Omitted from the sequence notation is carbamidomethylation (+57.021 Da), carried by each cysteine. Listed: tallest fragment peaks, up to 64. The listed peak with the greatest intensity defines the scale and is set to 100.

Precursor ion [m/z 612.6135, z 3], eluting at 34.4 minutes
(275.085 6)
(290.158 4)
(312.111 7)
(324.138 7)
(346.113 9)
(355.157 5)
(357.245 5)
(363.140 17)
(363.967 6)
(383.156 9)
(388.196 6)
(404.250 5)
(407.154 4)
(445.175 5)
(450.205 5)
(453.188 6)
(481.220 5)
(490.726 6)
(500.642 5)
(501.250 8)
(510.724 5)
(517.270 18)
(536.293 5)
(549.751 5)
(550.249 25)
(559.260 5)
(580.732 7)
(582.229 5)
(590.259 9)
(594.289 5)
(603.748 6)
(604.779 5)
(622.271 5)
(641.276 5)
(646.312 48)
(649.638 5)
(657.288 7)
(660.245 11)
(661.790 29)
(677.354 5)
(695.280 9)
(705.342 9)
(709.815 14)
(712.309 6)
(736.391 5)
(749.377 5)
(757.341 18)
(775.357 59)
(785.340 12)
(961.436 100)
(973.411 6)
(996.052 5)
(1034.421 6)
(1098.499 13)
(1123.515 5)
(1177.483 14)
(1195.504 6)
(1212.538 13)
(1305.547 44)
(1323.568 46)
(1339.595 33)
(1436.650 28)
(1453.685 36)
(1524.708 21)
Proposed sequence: (pyro)-QAEALQNHWEENVER
Confidence: almost certain, 99%
Modified residues: cyclisation to pyroglutamate on the N-terminus | Chemical formula: C78H114N24O28 | Calculated monoisotopic mass: 1834.8234 Da | Cleavages seen: 8 of 14 | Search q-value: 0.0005 | Observed mass: 1834.819 Da | Stretches of unproven order: Q1-E3, L5-Q6, N12-R15
What each peak is: 383.156: b4 | 445.175: internal WEE | 453.188: internal HWE | 481.220: y7^2 | 517.270: y4 | 549.751: y8^2 | 582.229: internal HWEE | 646.312: y5 | 661.790: y10-H2O^2 | 757.341: y6-H2O | 775.357: y6 | 961.436: y7 | 1098.499: y8 | 1195.504: y9-NH3 | 1212.538: y9 | 1323.568: y10-NH3 | 1436.650: y11-NH3 | 1453.685: y11 | 1524.708: y12

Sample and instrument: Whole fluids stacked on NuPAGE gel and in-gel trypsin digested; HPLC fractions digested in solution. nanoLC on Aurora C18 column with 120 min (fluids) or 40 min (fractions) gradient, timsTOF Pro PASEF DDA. Digest: trypsin. Instrument | timsTOF Pro.